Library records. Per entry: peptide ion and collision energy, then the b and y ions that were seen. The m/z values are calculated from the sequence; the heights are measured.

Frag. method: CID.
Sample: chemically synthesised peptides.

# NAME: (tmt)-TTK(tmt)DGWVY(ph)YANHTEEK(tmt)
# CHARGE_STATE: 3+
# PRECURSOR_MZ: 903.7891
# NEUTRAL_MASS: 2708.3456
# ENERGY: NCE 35
      Mass        int        ion
   872.468        100        y5+
   452.779         53       b4++
   862.428         50      b10++
   735.409         49        y4+
   826.910         28       b9++
   623.863         27       b7++
   634.361         25        y3+
   986.510         25        y6+
   376.276         22        y1+
   745.378         22       b8++
   919.450         21      b11++
   505.318         19        y2+
   987.979         18      b12++
  1057.548         17        y7+
   574.329         16       b6++
   874.898         16      y11++
  1167.546         16      b15++
  1220.611         13        y8+
   732.324         12       y9++
   789.523         11        b3+
  1246.720          9        b7+
   781.858          8      y10++
  1103.025          8      b14++
  1805.810          8       y12+
   493.759          7       y6++
   610.809          7       y8++
   436.737          6       y5++
   529.277          6       y7++
  1147.651          6        b6+
   904.550          5        b4+
   961.572          5        b5+
  1652.813          5        b9+
   481.290          4       b5++
  1463.641          4        y9+
   331.218          3        b1+
   960.922          3      y13++
  1038.503          3      b13++
  1139.551          3      y14++
  1190.075          3      y15++
   395.265          2       b3++
   432.266          2        b2+
  1489.749          2        b8+
  1723.850          2       b10+
  1837.893          2       b11+
  1562.709          1       y10+

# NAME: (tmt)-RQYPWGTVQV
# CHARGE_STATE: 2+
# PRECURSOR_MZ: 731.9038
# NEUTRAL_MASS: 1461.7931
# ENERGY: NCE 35
      Mass        int        ion
   673.364        100       b9++
   609.335         48       b8++
   559.801         31       b7++
   677.393         27        b3+
  1217.663         19        b8+
   786.414         15        y7+
   960.525         10        b5+
  1118.594          9        b7+
   480.766          8       b5++
   386.271          6        b1+
   514.330          6        b2+
   509.277          5       b6++
  1017.547          5        b6+
   345.213          4        y3+
   949.478          4        y8+
   246.145          3        y2+
   503.282          3        y5+
   689.362          2        y6+
   774.446          2        b4+

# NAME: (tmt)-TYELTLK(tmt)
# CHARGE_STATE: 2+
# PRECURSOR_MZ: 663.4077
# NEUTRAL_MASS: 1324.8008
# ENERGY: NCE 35
      Mass        int        ion
   623.324        100        b3+
   703.492         85        y4+
   590.407         75        y3+
   376.276         73        y1+
   995.597         53        y6+
   489.360         49        y2+
   736.408         47        b4+
   832.534         41        y5+
   331.218         39        b1+
   837.456         37        b5+
   494.281         29        b2+
   950.540         24        b6+

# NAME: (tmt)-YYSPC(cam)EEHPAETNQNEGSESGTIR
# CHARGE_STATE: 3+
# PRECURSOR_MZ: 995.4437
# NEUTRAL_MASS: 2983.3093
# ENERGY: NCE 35
      Mass        int        ion
  1158.497        100        b7+
   845.387         92      y16++
  1295.556         90        b8+
   648.282         81       b8++
  1689.767         68       y16+
   796.861         56      y15++
  1296.549         54      y23++
   806.400         49        y8+
  1089.965         39      b16++
  1029.455         36        b6+
  1392.609         36        b9+
   643.329         33        b3+
   732.327         28      b10++
   968.423         28      b14++
  1049.486         27       y10+
  1226.513         27      b19++
  1291.587         27       y12+
   533.304         23        y5+
  1405.606         21      b23++
  1521.678         21       y14+
   913.917         20      y17++
   935.443         19        y9+
   556.297         16        b2+
   847.372         14      b12++
  1025.444         14      b15++
   696.808         13       b9++
   978.438         13      y18++
  1177.544         12       y11+
  1215.017         12      y22++
  1592.689         12       b11+
   393.234         10        b1+
   900.412         10        b5+
  1171.501         10      y21++
   662.347          9        y6+
   749.379          9        y7+
   904.393          9      b13++
  1270.030          8      b20++
  1118.476          7      b17++
  1161.992          7      b18++
   446.272          5        y4+
  1349.064          4      b22++
   740.382          3        b4+
   761.342          3      y14++
  1042.959          2      y19++
  1298.540          2      b21++
   288.203          1        y2+
   389.251          1        y3+
   646.297          1      y12++
  1463.646          1       b10+
  1826.826          1       y17+

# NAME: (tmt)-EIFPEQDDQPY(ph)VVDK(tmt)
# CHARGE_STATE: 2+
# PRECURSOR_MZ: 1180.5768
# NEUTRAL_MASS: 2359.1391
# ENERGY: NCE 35
      Mass        int        ion
  1203.573        100        b8+
   619.365         78        b3+
  1088.546         57        b7+
  1029.522         55        y6+
  1331.632         48        b9+
  1741.788         43       y12+
  1272.607         40        y8+
  1984.878         33       b14+
   376.276         30        y1+
   472.297         27        b2+
   845.461         19        b5+
   359.213         17        b1+
   973.519         17        b6+
  1644.736         16       y11+
  1157.581         12        y7+
  1888.857         12       y13+
   689.440          9        y4+
   944.932          9      y13++
  1387.634          9        y9+
   491.303          8        y2+
   590.371          8        y3+
   932.469          7        y5+
  1770.782          6       b12+
   871.398          5      y12++
   716.418          4        b4+
  1001.474          4      y14++
  1671.714          4       b11+
   822.871          3      y11++
  1869.851          3       b13+
  1515.693          2       y10+
  1428.684          1       b10+

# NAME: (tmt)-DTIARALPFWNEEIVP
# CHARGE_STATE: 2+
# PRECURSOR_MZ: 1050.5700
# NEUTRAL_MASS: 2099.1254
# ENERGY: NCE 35
      Mass        int        ion
   993.038        100      b15++
   943.504         54      b14++
   886.962         23      b13++
   970.588          8        b7+
   822.441          5      b12++
   757.919          1      b11++
   786.467          1        b5+
  1214.709          1        b9+
  1400.789          1       b10+

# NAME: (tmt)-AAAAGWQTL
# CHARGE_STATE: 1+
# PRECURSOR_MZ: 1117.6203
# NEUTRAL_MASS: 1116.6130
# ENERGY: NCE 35
      Mass        int        ion
   885.478        100        b7+
   986.526         58        b8+
   757.419         55        b6+
   571.340         45        b5+
   514.319         36        b4+
   443.282         32        b3+
   372.244         17        b2+
   817.420          3        y8+
   746.383          1        y7+

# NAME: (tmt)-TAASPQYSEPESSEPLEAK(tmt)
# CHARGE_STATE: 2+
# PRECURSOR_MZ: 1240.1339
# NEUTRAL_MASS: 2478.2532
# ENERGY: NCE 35
      Mass        int        ion
  1315.694        100       y10+
   786.492         72        y5+
  1164.573         71        b9+
   560.324         36        b4+
  1919.944         28       y15+
  1693.775         26       b14+
  1089.599         25        y8+
  1531.769         25       y12+
  1694.832         25       y13+
   948.499         20        b7+
   785.435         19        b6+
   473.292         18        b3+
  1035.531         17        b8+
   447.313         16        y2+
  1390.669         12       b11+
  1002.567         11        y7+
  1444.737         10       y11+
   576.355          9        y3+
   402.255          8        b2+
   915.535          8        y6+
   376.276          5        y1+
   960.475          4      y15++
  1477.701          4       b12+
  1564.733          4       b13+
  1003.991          3      y16++
  1218.641          3        y9+
  1903.912          3       b16+
   689.440          2        y4+
  1261.626          1       b10+
  1822.891          1       y14+

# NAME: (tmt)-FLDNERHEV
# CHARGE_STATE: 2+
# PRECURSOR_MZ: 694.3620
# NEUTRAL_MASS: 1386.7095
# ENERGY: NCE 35
      Mass        int        ion
   605.350        100        b3+
   783.374         88        y6+
   635.823         45       b8++
   502.772         30       b6++
   540.289         25        y4+
   848.435         23        b5+
   571.301         21       b7++
  1004.536         16        b6+
  1011.485         15        y8+
   377.239         12        b1+
   384.188         11        y3+
   898.401         11        y7+
   490.323         10        b2+
   719.393          5        b4+
   669.331          4        y5+
  1141.595          1        b7+

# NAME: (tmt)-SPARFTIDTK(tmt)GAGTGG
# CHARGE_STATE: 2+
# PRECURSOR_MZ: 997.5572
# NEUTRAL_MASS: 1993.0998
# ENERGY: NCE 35
      Mass        int        ion
  1117.620        100        b8+
   877.494         91        y8+
   788.462         13        b5+
   839.460         11      y15++
   852.496         11      b12++
   816.977         10      b11++
   931.530          9      b14++
   960.041          8      b15++
   881.007          7      b13++
   559.314          4       b8++
   776.446          4        y7+
   889.509          4        b6+
  1353.721          4       y12+
   790.933          3      y14++
  1105.605          3       y10+
  1206.653          3       y11+
  1677.912          3       y15+
   317.202          2        b1+
   641.393          2        b4+
  1002.593          2        b7+
  1218.668          2        b9+
   414.255          1        b2+
   485.292          1        b3+
   755.415          1      y13++

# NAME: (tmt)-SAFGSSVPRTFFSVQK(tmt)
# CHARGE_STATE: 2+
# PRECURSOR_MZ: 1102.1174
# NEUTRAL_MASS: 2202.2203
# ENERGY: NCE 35
      Mass        int        ion
  1338.773        100        y9+
  1085.619         88        y7+
  1827.959         70       b15+
   865.462         65        b7+
   766.393         58        b6+
   914.483         50      b15++
   837.503         44        y5+
   376.276         38        y1+
  1699.901         36       b14+
   944.020         35      y15++
   504.334         32        y2+
   690.435         31        y4+
   669.890         27       y9++
  1668.927         27       y13+
   719.424         24      y10++
   535.308         23        b3+
   679.361         22        b5+
   908.501         22      y14++
   984.572         22        y6+
  1513.800         21       b12+
   962.514         19        b8+
  1600.832         19       b13+
   603.403         17        y3+
   850.454         17      b14++
  1524.874         15       y11+
   762.940         14      y11++
  1437.842         14       y10+
   592.329         12        b4+
  1815.995         12       y14+
  1219.663         11       b10+
   388.239         10        b2+
  1366.732         10       b11+
  1887.033         10       y15+
   800.920          9      b13++
  1241.720          9        y8+
  1611.906          9       y12+
   834.967          8      y13++
   806.456          7      y12++
  1118.616          6        b9+
   317.202          5        b1+
   683.869          5      b11++
   757.404          3      b12++

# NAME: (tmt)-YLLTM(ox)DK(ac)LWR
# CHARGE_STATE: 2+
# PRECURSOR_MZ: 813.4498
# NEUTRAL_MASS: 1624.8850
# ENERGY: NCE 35
      Mass        int        ion
   644.388        100        y4+
   982.512         44        b6+
   506.318         26        b2+
   619.402         26        b3+
   393.234         24        b1+
  1233.666         18        y9+
  1007.498         16        y7+
   759.415         15        y5+
  1120.582         15        y8+
   720.449         14        b4+
  1265.701         11        b8+
  1152.617         10        b7+
   906.450          7        y6+
   361.198          5        y2+
   474.282          4        y3+
  1451.781          4        b9+
   576.812          3       b7++
   867.485          3        b5+
   726.394          2       b9++
   633.354          1       b8++